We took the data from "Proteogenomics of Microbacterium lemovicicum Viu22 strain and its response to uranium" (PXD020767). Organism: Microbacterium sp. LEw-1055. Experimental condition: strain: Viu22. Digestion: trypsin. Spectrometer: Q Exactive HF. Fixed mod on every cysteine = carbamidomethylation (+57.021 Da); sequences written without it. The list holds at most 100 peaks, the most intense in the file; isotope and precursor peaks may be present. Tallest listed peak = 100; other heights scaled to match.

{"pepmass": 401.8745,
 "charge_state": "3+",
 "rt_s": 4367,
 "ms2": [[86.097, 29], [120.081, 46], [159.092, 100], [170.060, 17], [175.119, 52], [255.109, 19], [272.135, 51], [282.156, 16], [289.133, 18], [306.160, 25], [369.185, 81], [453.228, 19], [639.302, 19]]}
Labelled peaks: 175.119 -> y1, 306.160 -> y2, 453.228 -> y3, 639.302 -> y4, 272.135 -> b2, 369.185 -> b3, 289.133 -> y2-NH3, 255.109 -> b2-NH3, 120.081 -> imm. F, 159.092 -> imm. W
Peptide call: DRPPVWFMR
Match confidence: 99%
Runners-up: nothing close
Modifications: none
Formula: C56H82N16O12S
Monoisotopic mass: 1202.6019 Da
Precursor mass error: -0.2 ppm
Cleavages seen: 6 of 8
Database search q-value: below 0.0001
Residues the ladder does not order: D1-R2, P4-V5